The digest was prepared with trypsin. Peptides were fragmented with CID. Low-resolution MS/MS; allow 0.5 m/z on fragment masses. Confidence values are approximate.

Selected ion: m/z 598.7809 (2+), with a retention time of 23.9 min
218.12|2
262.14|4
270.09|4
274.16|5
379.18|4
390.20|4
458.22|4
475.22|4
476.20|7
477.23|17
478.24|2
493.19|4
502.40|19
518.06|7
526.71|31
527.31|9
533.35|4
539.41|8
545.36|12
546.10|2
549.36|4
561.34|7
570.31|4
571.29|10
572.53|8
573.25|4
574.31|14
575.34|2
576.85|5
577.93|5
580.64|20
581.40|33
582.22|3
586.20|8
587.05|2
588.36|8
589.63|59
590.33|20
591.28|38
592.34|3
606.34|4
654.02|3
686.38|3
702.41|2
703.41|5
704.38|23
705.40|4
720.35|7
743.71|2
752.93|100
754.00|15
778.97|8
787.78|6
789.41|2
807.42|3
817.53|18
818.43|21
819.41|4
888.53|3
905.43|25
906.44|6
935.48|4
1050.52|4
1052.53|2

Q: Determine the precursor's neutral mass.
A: 1195.547 Da, found by subtracting 1.00728 from the m/z and multiplying the difference by 2.

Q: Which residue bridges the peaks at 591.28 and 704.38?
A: Gap 113.10: leucine or isoleucine (L/I), residue mass 113.08.

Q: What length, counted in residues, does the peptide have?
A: Its length is 11 residues.

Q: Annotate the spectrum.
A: 589.63: precursor-H2O²⁺ | 591.28: y5 | 526.71: y9²⁺ | 905.43: y8 | 704.38: y6 | 818.43: y7 | 477.23: y4 | 574.31: y5-NH3 | 588.36: b6-H2O | 720.35: b7 | 476.20: b5-NH3 | 906.44: y8+i | 274.16: b3-H2O | 705.40: y6+i | 1050.52: b10 | 475.22: b5-H2O | 573.25: y5-H2O | 379.18: b4 | 935.48: b9 | 819.41: y7+i | 390.20: y3 | 493.19: b5 | 570.31: y10²⁺ | 262.14: y2 | 606.34: b6 | 686.38: y6-H2O | 592.34: y5+i | 807.42: b8 | 1052.53: y9 | 575.34: y5-NH3+i | 789.41: b8-H2O | 478.24: y4+i | 702.41: b7-H2O

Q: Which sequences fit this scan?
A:
1. GSFSNINSQDK (confidence 99%)

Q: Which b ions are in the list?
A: b4, b5, b6, b7, b8, b9 and b10.

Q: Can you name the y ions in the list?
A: y2, y3, y4, y5, y6, y7, y8, y9 and y10.

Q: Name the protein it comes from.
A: AAA+ ATPase domain-containing protein (SAMN02745229_00942, A0A1M5W822, Butyrivibrio fibrisolvens), residues 30 to 40.

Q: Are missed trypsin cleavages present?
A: No missed sites.